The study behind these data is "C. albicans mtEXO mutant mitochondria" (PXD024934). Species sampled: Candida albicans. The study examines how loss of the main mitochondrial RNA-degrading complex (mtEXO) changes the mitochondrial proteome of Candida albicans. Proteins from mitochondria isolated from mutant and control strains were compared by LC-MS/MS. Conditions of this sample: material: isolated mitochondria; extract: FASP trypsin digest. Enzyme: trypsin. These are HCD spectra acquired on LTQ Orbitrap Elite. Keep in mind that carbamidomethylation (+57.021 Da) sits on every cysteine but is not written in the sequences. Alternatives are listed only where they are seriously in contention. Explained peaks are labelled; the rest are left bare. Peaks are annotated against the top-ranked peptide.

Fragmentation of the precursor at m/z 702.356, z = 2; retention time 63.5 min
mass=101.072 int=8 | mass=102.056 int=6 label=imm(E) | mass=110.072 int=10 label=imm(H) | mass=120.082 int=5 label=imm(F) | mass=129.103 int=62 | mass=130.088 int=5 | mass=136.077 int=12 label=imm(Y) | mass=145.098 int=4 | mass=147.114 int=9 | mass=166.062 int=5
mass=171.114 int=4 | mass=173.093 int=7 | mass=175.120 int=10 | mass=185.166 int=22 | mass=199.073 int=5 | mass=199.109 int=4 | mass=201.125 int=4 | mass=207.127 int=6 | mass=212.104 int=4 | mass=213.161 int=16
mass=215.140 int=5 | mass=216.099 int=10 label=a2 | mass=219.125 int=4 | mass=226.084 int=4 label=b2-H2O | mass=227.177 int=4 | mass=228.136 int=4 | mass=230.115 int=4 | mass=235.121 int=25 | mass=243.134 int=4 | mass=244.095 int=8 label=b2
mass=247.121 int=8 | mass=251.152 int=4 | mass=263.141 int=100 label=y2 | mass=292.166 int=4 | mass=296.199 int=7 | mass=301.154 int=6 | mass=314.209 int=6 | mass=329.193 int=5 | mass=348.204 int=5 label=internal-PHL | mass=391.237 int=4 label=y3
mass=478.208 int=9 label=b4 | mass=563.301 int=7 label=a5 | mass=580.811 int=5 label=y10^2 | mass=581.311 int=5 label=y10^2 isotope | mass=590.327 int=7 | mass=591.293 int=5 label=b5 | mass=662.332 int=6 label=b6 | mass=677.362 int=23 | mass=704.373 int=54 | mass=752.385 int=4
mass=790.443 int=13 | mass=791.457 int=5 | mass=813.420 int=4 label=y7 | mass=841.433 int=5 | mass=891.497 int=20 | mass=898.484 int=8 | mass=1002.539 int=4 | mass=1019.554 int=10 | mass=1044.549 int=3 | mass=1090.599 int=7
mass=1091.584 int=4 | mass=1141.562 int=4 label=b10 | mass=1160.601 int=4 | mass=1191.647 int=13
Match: NEPHLATSYKPF (almost certain)
Modifications: none; Molecular formula: C65H94N16O19; Monoisotopic mass: 1402.6881 Da; Explained intensity: 32%; Bonds covered: 6 of 11; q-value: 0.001; Protein: Glycerol-3-phosphate dehydrogenase (GUT2, A0A1D8PMP1); Order not fixed by the main ion series: N1-E2, P3-H4, T7-Y9, P11-F12